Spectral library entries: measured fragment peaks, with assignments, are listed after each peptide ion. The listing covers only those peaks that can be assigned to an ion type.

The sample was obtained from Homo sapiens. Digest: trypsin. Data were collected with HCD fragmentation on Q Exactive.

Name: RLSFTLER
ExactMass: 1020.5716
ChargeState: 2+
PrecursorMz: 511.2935
mass_to_charge: [102.055, 112.087, 120.081, 157.108, 158.092, 175.119, 287.134, 502.287, 502.779, 504.293, 587.326, 605.339, 690.428, 718.422, 752.391, 819.469, 830.438, 847.465, 865.475]
ab: [12, 14, 8, 14, 13, 90, 8, 15, 100, 8, 6, 21, 15, 27, 34, 31, 9, 45, 45]
ion: ["imm. E", "imm. R-NH3", "imm. F", "y1-H2O", "y1-NH3", "y1", "y2-NH3", "precursor-H2O(2+)", "precursor-NH3(2+)", "b4", "b5-H2O", "b5", "a6", "b6", "y6", "a7", "b7-NH3", "b7", "y7"]
Probability correct: 99%

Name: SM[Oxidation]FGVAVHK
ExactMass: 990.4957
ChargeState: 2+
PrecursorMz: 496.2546
mass_to_charge: [110.071, 120.081, 129.102, 130.086, 147.112, 171.076, 235.074, 237.134, 266.161, 284.171, 304.164, 308.171, 318.144, 375.202, 383.239, 436.266, 452.739, 454.276, 464.257, 553.344, 610.365, 757.433]
ab: [34, 12, 38, 12, 19, 27, 58, 7, 32, 62, 6, 6, 7, 11, 12, 6, 5, 22, 22, 9, 54, 100]
ion: ["imm. H", "imm. F", "y1-H2O", "y1-NH3", "y1", "b2-CH4SO", "b2", "int(VH)", "y2-H2O", "y2", "int(FGV)", "int(AVH)", "b3-CH4SO", "int(FGVA)", "y3", "y4-H2O", "y8(2+)", "y4", "precursor-CH4SO(2+)", "y5", "y6", "y7"]
Probability correct: 99%

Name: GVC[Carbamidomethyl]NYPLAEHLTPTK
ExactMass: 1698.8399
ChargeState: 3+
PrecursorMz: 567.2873
mass_to_charge: [110.071, 129.102, 130.086, 133.043, 136.076, 147.113, 157.097, 183.149, 187.144, 211.144, 215.139, 275.081, 345.213, 438.144, 446.259, 505.287, 553.813, 559.344, 635.344, 661.366, 696.404, 825.445, 896.481, 1009.568, 1106.618]
ab: [52, 100, 10, 45, 33, 16, 19, 14, 24, 7, 13, 42, 28, 18, 13, 7, 59, 7, 14, 11, 12, 10, 24, 15, 58]
ion: ["imm. H", "a2", "y1-NH3", "imm. C(cam)", "imm. Y", "y1", "b2", "int(PL-CO)", "int(LT-CO)", "int(PL)", "int(LT)", "int(C[Carbamidomethyl]N)", "y3", "int(C[Carbamidomethyl]NY)", "y4", "y9(2+)", "y10(2+)", "y5", "y11(2+)", "int(PLAEHL)", "y6", "y7", "y8", "y9", "y10"]
Probability correct: 99%

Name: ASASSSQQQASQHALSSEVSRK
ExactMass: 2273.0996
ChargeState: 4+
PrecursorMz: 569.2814
mass_to_charge: [101.071, 110.071, 129.102, 130.086, 131.081, 147.112, 159.076, 175.071, 212.102, 664.848, 700.366, 705.387, 755.882, 764.399, 792.420, 819.911, 828.423, 905.501, 935.966, 976.540]
ab: [24, 35, 100, 16, 56, 29, 52, 14, 31, 27, 60, 14, 28, 25, 38, 38, 25, 25, 16, 23]
ion: ["imm. Q", "imm. H", "y1-H2O", "y1-NH3", "a2", "y1", "b2", "int(SS)", "b3-H2O", "y12(2+)", "y13(2+)", "y6", "y14-NH3(2+)", "y14(2+)", "y7", "y15-NH3(2+)", "y15(2+)", "y8", "y17(2+)", "y9"]
Probability correct: 99%

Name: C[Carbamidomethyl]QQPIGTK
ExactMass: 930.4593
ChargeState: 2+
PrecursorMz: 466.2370
mass_to_charge: [101.071, 129.102, 130.086, 133.043, 147.112, 248.160, 271.085, 272.069, 287.171, 289.096, 305.181, 369.213, 377.216, 399.143, 400.127, 417.154, 418.265, 457.230, 497.307, 515.318, 625.366, 626.349, 643.375, 754.407, 771.435]
ab: [8, 20, 14, 44, 22, 12, 9, 25, 7, 52, 58, 9, 5, 7, 10, 23, 13, 9, 11, 100, 31, 55, 14, 30, 5]
ion: ["imm. Q", "y1-H2O", "y1-NH3", "a1", "y1", "y2", "b2-H2O", "b2-NH3", "y3-H2O", "b2", "y3", "int(PIGT)", "y7-H2O(2+)", "b3-H2O", "b3-NH3", "b3", "y4", "precursor-H2O(2+)", "y5-H2O", "y5", "y6-H2O", "y6-NH3", "y6", "y7-NH3", "y7"]
Probability correct: 99%